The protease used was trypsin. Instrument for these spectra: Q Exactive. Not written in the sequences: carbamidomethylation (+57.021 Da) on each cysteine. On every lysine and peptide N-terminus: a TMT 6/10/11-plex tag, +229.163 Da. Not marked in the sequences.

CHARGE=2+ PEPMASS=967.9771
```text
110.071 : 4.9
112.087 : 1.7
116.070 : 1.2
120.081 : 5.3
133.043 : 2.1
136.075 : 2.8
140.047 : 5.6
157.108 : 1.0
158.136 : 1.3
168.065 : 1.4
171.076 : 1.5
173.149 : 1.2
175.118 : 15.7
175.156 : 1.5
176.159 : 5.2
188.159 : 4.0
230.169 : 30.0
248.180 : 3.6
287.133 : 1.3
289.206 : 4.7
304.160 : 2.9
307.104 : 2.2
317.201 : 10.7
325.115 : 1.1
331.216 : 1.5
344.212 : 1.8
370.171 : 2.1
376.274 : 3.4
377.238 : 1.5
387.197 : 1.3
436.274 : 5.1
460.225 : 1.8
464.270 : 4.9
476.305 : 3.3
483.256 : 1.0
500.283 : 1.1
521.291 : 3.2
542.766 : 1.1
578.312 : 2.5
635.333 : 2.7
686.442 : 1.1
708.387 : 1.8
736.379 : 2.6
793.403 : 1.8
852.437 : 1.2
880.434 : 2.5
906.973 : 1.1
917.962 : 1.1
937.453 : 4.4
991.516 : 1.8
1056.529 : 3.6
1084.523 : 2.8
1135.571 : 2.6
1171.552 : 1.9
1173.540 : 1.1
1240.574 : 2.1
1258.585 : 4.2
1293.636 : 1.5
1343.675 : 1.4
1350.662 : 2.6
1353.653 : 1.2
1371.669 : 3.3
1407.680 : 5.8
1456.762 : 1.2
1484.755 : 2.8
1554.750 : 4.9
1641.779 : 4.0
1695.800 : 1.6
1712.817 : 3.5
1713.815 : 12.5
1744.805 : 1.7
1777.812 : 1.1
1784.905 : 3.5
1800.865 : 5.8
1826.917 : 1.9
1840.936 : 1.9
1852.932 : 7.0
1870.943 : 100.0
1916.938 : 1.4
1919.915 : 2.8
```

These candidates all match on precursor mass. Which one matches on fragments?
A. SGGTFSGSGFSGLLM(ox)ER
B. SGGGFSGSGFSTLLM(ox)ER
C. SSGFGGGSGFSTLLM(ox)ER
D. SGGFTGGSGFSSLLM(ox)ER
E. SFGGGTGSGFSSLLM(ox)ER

E. Matched b and y ions: 6 for A, 7 for B, 6 for C, 13 for D and 16 for E.

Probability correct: 0.99
Ions assigned:
y1 175.118
y2 304.160
b1 317.201
b2 464.270
b3 521.291
b4 578.312
b5 635.333
b6 736.379
b7 793.403
b8 880.434
b9 937.453
b10 1084.523
b11 1171.552
b12 1258.585
b13 1371.669
b14 1484.755
y1-18 157.108
y2-17 287.133
y3-64 387.197
y4-64 500.283
y9-64 991.516
y11-64 1135.571
y13-64 1293.636
y14-64 1350.662
y15-64 1407.680
y16-64 1554.750
b12-18 1240.574
b13-18 1353.653
a1 289.206
a2 436.274
a6 708.387
a8 852.437
a10 1056.529
a13 1343.675
a14 1456.762
Imm-R-17 112.087
Imm-F 120.081
cleaved tag 230.169